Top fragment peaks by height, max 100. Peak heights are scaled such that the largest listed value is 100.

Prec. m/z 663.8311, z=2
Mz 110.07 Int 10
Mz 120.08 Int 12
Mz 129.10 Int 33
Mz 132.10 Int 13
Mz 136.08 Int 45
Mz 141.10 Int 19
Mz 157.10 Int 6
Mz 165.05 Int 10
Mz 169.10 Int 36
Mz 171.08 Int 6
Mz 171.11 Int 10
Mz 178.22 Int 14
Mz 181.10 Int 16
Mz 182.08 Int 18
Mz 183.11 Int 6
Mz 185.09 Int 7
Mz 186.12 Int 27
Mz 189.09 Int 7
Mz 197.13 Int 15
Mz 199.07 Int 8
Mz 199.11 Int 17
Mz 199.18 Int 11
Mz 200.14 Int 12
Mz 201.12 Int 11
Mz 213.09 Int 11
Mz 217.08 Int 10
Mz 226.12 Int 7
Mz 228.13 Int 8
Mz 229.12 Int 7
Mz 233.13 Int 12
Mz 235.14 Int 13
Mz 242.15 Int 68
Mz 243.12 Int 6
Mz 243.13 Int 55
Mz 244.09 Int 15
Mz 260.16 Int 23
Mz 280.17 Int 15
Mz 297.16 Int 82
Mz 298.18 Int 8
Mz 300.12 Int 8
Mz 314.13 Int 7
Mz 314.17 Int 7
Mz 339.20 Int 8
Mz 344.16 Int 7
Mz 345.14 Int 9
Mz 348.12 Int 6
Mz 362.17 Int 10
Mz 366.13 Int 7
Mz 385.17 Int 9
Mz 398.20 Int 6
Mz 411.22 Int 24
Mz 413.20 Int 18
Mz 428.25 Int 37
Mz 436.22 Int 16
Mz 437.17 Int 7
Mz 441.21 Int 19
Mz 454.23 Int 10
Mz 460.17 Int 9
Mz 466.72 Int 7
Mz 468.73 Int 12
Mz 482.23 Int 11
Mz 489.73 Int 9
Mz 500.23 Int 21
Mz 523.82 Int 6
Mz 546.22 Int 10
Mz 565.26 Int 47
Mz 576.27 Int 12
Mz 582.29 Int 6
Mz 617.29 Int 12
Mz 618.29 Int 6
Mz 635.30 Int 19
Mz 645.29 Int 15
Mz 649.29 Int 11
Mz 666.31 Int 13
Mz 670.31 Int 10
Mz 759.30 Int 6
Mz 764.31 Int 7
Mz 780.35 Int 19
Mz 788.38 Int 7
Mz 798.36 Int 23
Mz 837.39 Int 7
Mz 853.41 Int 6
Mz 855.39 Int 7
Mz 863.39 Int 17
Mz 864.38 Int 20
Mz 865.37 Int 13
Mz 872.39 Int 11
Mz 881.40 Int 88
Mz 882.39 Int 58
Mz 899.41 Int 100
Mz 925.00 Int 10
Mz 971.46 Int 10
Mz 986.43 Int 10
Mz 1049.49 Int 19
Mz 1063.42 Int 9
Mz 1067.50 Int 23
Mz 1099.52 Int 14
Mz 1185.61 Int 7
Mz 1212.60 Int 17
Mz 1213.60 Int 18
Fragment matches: 132.10 is y1 | 226.12 is b2 | 242.15 is y2-H2O | 243.13 is y2-NH3 | 260.16 is y2 | 297.16 is int PAQ | 314.13 is int DTP | 314.17 is y3-NH3 | 339.20 is b3 | 345.14 is int NET | 385.17 is int DTPA | 398.20 is int TPAQ | 411.22 is y4-NH3 | 428.25 is y4 | 436.22 is b4-NH3 | 454.23 is int PINE | 460.17 is int NETD | 565.26 is b5-NH3 | 582.29 is b5 | 666.31 is b6-NH3 | 670.31 is int PINETD | 780.35 is b7-H2O | 798.36 is b7 | 881.40 is b8-H2O | 882.39 is b8-NH3 | 899.41 is b8 | 1049.49 is b10-H2O | 1067.50 is b10
Top candidate: QPINETDTPAQL
Match confidence: high
Mods: none; Share of listed intensity explained: 47%; Backbone bonds with an ion: 7 of 11; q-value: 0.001; Precursor neutral mass: 1325.648 Da; Stretches of unproven order: Q1-P2, N4-E5, T6-D7, P9-A10

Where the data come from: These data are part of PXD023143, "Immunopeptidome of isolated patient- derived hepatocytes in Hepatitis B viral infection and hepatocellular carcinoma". Source species: Homo sapiens. Experimental condition: extract: HLA-I bound peptides (immunoprecipitation). No protease was used to prepare these peptides. Setup: Orbitrap Fusion Lumos, HCD.